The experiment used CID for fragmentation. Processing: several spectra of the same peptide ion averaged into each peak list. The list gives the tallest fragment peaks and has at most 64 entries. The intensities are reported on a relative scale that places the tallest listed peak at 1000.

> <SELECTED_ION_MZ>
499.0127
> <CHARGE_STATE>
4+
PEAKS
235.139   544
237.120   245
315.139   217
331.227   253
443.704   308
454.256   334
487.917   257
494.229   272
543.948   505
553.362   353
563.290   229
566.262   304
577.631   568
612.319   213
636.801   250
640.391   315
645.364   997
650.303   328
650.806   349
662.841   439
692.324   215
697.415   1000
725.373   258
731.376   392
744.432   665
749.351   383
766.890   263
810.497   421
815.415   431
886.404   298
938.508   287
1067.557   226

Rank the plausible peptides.
VYTPAHTGVEGHVWQLAK [99%]

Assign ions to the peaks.
m/z 645.36: y_5
m/z 744.43: y_6
m/z 577.63: y_16^3+
m/z 235.14: a_2
m/z 543.95: y_15^3+
m/z 662.84: y_12^2+
m/z 815.42: y_15^2+
m/z 731.38: y_13^2+
m/z 938.51: y_8
m/z 766.89: y_14^2+
m/z 487.92: y_13^3+
m/z 331.23: y_3
m/z 563.29: int(PAHTGV)
m/z 1067.56: y_9
m/z 315.14: int(WQ)
m/z 612.32: y_11^2+

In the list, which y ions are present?
y3, y5, y6, y8, y9, y11, y12, y13, y14, y15 and y16.

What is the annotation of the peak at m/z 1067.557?
m/z 1067.557: y_9, the last 9 residues (EGHVWQLAK), charge 1+.